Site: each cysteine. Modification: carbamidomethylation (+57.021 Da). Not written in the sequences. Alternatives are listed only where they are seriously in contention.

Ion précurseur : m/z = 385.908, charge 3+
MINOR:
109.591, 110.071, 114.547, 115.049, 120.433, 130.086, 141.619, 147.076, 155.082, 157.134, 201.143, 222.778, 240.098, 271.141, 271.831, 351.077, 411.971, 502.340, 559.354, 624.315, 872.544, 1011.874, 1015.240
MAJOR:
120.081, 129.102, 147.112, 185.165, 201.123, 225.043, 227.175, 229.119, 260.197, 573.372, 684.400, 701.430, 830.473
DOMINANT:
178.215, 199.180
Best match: LLVEQAK[GG]LK [secure]
Molecular formula: C52H94N14O15 | Theoretical neutral mass: 1154.7023 Da | Intensity explained: 40% | Protein's organism: Homo sapiens | Measured neutral mass: 1154.702 Da
Explained peaks: a2 199.180; b2 227.175; y1 147.112; y4 573.372; y2 260.197; y1-H2O 129.102; y5 701.430; y6 830.473; y5-NH3 684.400; y3 502.340; y1-NH3 130.086

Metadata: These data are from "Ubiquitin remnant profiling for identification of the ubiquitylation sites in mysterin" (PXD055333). Source organism: Homo sapiens. Digested with trypsin. The spectra come from Orbitrap Fusion Lumos, and fragmentation was by HCD.